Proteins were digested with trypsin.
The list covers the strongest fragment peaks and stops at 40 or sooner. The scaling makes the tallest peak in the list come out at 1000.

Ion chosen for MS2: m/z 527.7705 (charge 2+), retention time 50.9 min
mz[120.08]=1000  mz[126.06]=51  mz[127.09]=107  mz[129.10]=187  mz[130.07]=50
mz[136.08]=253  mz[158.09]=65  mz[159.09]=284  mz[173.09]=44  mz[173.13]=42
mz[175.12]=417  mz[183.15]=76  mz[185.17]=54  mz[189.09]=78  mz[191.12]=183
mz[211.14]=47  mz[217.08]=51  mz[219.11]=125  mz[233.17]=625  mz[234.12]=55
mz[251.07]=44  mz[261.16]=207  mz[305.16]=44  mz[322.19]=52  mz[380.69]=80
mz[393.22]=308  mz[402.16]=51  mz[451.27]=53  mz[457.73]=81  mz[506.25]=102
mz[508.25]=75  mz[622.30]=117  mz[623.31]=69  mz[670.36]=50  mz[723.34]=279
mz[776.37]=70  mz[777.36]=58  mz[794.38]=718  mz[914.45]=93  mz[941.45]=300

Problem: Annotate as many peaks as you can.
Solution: 175.12 [y1]; 322.19 [y2]; 393.22 [y3]; 508.25 [y4]; 622.30 [y5]; 723.34 [y6]; 794.38 [y7]; 941.45 [y8]; 261.16 [b2]; 158.09 [y1-17]; 305.16 [y2-17]; 776.37 [y7-18]; 777.36 [y7-17]; 233.17 [a2]; 173.09 [int(AT)]; 191.12 [int(FA-28)]; 219.11 [int(FA)]; 402.16 [int(ATND)]; 120.08 [immonium F]

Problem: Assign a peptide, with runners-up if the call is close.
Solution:
* IFATNDAFR [secure]

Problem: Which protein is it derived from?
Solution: Opine dehydrogenase domain-containing protein (PTSG_01589, F2TYD8, Salpingoeca rosetta), residues 302 to 310; number of other genes with the same peptide: 1.

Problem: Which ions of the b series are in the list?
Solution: b2.

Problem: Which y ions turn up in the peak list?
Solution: y1, y2, y3, y4, y5, y6, y7 and y8.

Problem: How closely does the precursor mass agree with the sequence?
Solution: The error is +2.0 ppm, given a calculated m/z of 527.7694.